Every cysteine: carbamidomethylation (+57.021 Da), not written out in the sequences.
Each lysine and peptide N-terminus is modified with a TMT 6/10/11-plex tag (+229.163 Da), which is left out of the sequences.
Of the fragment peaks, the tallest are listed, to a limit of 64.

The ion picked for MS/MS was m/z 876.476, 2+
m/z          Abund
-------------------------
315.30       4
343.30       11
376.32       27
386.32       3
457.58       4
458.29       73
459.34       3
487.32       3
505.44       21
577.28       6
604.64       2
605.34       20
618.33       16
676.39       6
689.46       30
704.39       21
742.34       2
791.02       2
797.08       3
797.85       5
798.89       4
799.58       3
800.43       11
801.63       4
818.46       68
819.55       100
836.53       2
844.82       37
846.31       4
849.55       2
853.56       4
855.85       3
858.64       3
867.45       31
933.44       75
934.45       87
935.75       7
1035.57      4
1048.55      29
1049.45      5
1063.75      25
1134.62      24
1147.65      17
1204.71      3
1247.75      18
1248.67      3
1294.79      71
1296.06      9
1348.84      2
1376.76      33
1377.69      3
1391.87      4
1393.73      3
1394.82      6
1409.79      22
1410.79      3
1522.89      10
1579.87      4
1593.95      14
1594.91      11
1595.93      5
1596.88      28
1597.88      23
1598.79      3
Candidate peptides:
* LDFVDDEALEK - almost certain
Modified residues: only the fixed ones | Chemical formula: C73[13C]8H128N14[15N]2O26 | Bond coverage: 10 of 10 | Neutral mass: 1750.937 Da
Fragment matches:
mz,ion
315.30,a(1)
343.30,b(1)
376.32,y(1)
458.29,b(2)
459.34,b(2) 13C
487.32,y(2)-H2O
505.44,y(2)
577.28,a(3)
605.34,b(3)
618.33,y(3)
676.39,a(4)
689.46,y(4)
704.39,b(4)
800.43,y(5)-H2O
818.46,y(5)
819.55,b(5)
867.45,parent-H2O^2+
933.44,y(6)
934.45,b(6)
1035.57,a(7)
1048.55,y(7)
1049.45,y(7) 13C
1063.75,b(7)
1134.62,b(8)
1147.65,y(8)
1247.75,b(9)
1248.67,b(9) 13C
1294.79,y(9)
1376.76,b(10)
1377.69,b(10) 13C
1391.87,y(10)-H2O
1409.79,y(10)
1410.79,y(10) 13C

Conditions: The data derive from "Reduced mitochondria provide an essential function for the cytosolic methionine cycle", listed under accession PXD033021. Organism of origin: Paratrimastix pyriformis. Sample details: material: cells; tmt channels: differential centrifugation subcellular fractions (LOPIT). For digestion, trypsin was used. Acquisition details: instrument Orbitrap Fusion, fragmentation CID. Fragment m/z values are accurate only to about 0.5.